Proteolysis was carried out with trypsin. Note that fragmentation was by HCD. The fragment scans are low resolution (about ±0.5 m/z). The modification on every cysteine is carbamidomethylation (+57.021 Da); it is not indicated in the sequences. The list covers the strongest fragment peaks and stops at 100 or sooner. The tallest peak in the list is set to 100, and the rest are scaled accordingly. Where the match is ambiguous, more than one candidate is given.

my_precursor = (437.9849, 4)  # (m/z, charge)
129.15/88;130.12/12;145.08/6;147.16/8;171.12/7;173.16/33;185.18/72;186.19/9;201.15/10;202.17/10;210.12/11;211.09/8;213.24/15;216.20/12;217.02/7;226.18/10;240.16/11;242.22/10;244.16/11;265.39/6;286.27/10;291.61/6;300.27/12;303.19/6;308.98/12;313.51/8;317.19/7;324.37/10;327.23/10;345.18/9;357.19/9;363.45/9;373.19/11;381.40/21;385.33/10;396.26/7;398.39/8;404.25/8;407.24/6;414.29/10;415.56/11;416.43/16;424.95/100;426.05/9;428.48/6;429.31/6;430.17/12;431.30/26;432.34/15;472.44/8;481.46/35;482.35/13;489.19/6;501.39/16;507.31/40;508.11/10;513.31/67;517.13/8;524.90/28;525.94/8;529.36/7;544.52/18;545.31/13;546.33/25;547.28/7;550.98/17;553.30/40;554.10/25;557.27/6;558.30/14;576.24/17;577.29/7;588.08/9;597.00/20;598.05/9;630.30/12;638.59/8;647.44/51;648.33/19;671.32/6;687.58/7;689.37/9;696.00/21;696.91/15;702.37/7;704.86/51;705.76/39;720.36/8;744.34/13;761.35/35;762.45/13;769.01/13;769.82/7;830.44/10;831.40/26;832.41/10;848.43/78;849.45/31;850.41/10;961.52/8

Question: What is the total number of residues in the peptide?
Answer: 16 residues in total.

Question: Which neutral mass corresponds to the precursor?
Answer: In daltons, 1747.910, from (m/z − 1.00728) × 4.

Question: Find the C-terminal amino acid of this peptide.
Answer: Lysine (K).

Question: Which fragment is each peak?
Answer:
129.15,y1-H2O
147.16,y1
171.12,b3²⁺
185.18,a2
213.24,b2
216.20,y3²⁺
381.40,y6²⁺
414.29,y3-NH3
424.95,y7²⁺
431.30,y3
481.46,y8²⁺
513.31,y14³⁺
524.90,y9²⁺
546.33,y4
547.28,y4 M+1
553.30,y10²⁺
557.27,b5
597.00,y11²⁺
647.44,y5 or y12²⁺
704.86,y13²⁺
761.35,y6
762.45,y6 M+1
769.01,y14²⁺
830.44,y7-H2O
831.40,y7-NH3
832.41,y7-NH3 M+1
848.43,y7
849.45,y7 M+1
961.52,y8

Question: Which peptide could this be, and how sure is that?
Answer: VIKDTSGSISNTDRQK (prob. 99%)

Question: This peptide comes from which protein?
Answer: Major seminal plasma glycoprotein PSP-II (P35496), residues 33 to 48 (other genes whose proteins hold it: 3).

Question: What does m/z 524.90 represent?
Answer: m/z 524.90, ion y9²⁺, the last 9 residues (SISNTDRQK), charge 2+.

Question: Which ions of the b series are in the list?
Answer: b2, b3 and b5.

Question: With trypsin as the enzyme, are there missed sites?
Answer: Yes, 2; the enzyme did not cut after K3 and R14.